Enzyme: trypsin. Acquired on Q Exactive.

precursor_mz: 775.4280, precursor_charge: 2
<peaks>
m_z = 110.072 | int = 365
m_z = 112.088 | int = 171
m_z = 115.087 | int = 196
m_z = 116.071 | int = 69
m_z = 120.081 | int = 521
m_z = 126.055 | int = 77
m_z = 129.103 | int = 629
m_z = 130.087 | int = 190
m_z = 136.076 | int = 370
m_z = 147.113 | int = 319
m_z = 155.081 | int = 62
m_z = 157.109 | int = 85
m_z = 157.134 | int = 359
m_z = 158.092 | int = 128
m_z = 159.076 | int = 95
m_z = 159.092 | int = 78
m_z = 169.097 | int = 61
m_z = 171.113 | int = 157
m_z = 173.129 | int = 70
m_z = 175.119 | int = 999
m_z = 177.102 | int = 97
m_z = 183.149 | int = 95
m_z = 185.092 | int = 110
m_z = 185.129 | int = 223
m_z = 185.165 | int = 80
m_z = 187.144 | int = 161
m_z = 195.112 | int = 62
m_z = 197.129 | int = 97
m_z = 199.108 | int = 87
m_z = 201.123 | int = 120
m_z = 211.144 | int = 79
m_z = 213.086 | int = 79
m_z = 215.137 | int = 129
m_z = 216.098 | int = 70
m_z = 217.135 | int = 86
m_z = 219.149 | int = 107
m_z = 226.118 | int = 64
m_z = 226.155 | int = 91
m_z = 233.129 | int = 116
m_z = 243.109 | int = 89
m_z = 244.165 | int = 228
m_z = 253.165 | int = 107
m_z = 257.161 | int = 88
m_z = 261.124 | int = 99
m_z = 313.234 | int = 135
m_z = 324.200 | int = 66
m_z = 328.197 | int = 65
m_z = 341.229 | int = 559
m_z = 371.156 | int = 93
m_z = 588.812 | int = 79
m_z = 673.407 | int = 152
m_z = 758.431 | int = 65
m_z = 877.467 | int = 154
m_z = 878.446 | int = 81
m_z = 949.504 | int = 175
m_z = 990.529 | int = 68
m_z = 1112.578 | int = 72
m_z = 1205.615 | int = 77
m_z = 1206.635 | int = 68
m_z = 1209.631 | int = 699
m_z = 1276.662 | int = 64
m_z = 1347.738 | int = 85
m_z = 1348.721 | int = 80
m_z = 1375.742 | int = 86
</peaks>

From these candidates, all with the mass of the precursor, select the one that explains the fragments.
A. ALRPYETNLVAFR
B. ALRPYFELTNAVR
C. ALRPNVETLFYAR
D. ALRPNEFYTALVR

Option B.

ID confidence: 99%
Fragment matches: imm R-NH3 at 112.09, imm F at 120.08, imm Y at 136.08, y(1)-H2O at 157.11, a(2) at 157.13, y(1)-NH3 at 158.09, int(AV) at 171.11, y(1) at 175.12, b(2) at 185.13, int(LT-CO) at 187.14, int(LT-H2O) at 197.13, int(LT) at 215.14, int(TN) at 216.10, int(PY-CO) at 233.13, y(2)-NH3 at 257.16, int(PY) at 261.12, a(3) at 313.23, b(3)-NH3 at 324.20, y(3)-NH3 at 328.20, b(3) at 341.23, y(6) at 673.41, b(7) at 877.47, y(8) at 949.50, b(8) at 990.53, y(9) at 1112.58, b(10) at 1205.62, y(10) at 1209.63, b(11) at 1276.66, y(11)-H2O at 1347.74, y(11)-NH3 at 1348.72, b(12) at 1375.74